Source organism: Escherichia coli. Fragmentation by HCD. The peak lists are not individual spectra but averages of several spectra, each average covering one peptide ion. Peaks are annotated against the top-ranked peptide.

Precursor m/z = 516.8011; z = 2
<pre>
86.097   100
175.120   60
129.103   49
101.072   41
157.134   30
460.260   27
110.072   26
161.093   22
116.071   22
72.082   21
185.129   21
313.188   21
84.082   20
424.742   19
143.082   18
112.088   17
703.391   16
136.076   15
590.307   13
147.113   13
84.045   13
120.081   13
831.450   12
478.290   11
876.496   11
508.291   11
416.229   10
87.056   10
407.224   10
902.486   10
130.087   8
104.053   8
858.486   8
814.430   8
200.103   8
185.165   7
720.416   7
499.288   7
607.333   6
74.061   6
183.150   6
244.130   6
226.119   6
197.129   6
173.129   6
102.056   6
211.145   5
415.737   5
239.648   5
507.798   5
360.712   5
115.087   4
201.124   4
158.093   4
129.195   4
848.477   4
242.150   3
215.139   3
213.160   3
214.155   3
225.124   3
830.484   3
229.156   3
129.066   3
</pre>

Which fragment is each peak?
{"y1": 175.120, "y3": 478.290, "y4": 607.333, "y5": 720.416, "y5²⁺": 360.712, "y6": 848.477, "y6²⁺": 424.742, "y7²⁺": 460.260, "b2": 185.129, "b3": 313.188, "b7": 858.486, "y1-NH3": 158.093, "y4-NH3": 590.307, "y5-NH3": 703.391, "y6-NH3": 831.450, "y6-H2O²⁺": 415.737, "y6-NH3²⁺": 416.229, "y7-NH3": 902.486, "a2": 157.134, "a7": 830.484, "precursor-H2O²⁺": 507.798, "precursor-NH3²⁺": 508.291, "AQ internal": 200.103, "QL-CO internal": 214.155, "QL internal": 242.150, "imm(E-H2O)": 84.045, "imm(L/I)": 86.097, "imm(Q)": 101.072, "imm(E)": 102.056, "imm(R-NH3)": 112.088, "imm(F)": 120.081}

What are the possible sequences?
#1 LAQLEFRR, very high

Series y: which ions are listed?
y1, y3, y4, y5, y6 and y7.

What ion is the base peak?
You are looking at imm(L/I) at m/z 86.097, which corresponds to the immonium ion of leucine or isoleucine.

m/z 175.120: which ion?
Peak m/z 175.120 -> y1: the last residue (R), charge 1+.

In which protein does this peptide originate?
Peptide chain release factor RF2 (prfB, P07012), residues 110 to 117.